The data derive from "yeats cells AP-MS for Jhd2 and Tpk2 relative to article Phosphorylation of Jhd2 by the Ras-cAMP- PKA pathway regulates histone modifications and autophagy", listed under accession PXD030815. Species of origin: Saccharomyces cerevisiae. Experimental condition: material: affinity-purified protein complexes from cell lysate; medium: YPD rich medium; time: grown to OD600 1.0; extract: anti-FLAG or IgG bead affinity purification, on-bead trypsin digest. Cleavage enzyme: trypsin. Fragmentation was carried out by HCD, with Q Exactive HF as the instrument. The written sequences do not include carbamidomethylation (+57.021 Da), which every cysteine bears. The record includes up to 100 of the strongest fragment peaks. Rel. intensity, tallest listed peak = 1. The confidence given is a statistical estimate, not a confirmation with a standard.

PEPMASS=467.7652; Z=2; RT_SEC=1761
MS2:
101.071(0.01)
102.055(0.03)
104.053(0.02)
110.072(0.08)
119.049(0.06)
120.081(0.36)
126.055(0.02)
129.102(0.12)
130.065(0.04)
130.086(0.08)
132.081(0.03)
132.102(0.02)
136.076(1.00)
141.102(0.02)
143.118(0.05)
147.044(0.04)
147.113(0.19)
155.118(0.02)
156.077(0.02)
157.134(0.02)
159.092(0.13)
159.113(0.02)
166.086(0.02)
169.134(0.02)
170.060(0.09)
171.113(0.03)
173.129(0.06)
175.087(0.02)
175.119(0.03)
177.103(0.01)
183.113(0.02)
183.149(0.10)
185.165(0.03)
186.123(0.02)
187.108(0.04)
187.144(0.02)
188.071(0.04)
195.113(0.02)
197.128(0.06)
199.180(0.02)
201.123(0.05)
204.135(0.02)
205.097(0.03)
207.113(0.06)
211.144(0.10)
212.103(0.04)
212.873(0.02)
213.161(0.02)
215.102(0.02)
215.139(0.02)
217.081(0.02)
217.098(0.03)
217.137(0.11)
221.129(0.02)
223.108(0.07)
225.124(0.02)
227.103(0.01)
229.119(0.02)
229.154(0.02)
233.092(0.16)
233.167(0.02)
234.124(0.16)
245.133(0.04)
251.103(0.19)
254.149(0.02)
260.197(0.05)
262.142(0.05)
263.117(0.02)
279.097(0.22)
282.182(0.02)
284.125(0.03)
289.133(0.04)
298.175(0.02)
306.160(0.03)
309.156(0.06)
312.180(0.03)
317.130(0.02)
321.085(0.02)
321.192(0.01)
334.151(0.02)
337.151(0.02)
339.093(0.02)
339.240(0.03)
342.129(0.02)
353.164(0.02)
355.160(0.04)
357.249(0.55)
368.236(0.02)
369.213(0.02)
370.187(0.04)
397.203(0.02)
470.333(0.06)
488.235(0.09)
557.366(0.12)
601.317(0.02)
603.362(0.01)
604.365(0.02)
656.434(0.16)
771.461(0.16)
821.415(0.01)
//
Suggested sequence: YDVSLPLK 99%
Modifications: none
Monoisotopic mass: 933.5171 Da
Precursor error: -1.4 ppm
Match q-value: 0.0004
Taxon: Saccharomyces cerevisiae
Precursor neutral mass: 933.516 Da
Stretches of unproven order: none
Interpreted peaks: y1-18 at 129.102 | y1-17 at 130.086 | immonium Y at 136.076 | y1 at 147.113 | int(VS-28) at 159.113 | int(SL-28) at 173.129 | int(SL-18) at 183.113 | int(LP-28) at 183.149 | int(VS) at 187.108 | int(SL) at 201.123 | int(LP) at 211.144 | int(DV) at 215.102 | a2 at 251.103 | y2 at 260.197 | b2 at 279.097 | int(SLP) at 298.175 | y3-18 at 339.240 | y3 at 357.249 | y4 at 470.333 | y5 at 557.366 | y6 at 656.434 | y7 at 771.461